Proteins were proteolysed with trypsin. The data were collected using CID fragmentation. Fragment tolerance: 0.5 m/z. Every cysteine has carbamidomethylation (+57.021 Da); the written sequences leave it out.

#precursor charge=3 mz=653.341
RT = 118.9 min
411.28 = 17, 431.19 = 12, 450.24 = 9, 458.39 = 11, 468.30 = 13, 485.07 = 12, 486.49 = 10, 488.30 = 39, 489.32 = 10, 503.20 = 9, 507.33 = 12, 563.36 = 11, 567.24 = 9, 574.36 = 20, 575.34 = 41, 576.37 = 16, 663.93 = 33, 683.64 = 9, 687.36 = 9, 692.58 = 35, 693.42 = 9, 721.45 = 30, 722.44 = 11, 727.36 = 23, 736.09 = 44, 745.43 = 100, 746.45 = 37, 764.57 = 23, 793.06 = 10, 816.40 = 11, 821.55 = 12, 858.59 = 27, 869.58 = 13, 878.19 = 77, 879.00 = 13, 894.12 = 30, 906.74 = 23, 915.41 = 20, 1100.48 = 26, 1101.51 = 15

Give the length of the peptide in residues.
20 residues in total.

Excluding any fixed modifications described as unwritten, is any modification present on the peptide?
None to report.

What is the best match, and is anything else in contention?
SLHFSDEVGQILGSGGGLGK (confidence 0.99)

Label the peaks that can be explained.
y5 431.19, b8++ 458.39, y6 488.30, y6 iso1 489.32, y7 575.34, y7 iso1 576.37, b12++ 663.93, b6 687.36, b13++ 692.58, b14++ 736.09, y9 745.43, y9 iso1 746.45, b15++ 764.57, b16++ 793.06, b7 816.40, b17++ 821.55, y10 858.59, b18++ 878.19, b19++ 906.74, b8 915.41, b10 1100.48, b10 iso1 1101.51